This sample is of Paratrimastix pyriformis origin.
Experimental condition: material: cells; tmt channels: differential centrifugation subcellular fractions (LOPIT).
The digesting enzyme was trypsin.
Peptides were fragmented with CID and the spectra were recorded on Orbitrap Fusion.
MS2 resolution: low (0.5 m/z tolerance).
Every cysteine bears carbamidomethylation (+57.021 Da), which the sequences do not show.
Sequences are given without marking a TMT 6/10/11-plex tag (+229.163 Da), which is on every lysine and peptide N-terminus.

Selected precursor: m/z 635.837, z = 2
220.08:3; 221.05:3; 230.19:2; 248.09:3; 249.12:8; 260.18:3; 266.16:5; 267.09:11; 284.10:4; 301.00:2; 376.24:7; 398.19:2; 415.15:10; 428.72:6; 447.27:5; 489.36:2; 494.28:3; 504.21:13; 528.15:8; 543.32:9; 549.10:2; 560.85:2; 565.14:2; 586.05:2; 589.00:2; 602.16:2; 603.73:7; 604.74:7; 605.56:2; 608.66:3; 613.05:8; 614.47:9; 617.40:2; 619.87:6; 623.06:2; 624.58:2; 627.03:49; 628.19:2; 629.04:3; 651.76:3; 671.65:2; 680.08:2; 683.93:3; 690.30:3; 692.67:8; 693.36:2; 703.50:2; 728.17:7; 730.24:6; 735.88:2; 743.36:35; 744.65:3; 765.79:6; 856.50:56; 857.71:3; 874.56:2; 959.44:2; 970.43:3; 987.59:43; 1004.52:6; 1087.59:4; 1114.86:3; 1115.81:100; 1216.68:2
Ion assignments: 743.36 y5 | 970.43 y8 | 528.15 b4 | 959.44 b7 | 627.03 precursor-H2O++
Match: ALGGWNMHR
Conf.: 85%
Not ruled out: other (15%)
PTMs: only the fixed ones
Intensity explained: 19%
Backbone bonds with an ion: 3 of 8
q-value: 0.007
Protein match: Highly reducing polyketide synthase sdnO (PAPYR_8743, A0ABQ8UFG9)
Residues whose order the peaks leave open: L2-G4, W5-M7, H8-R9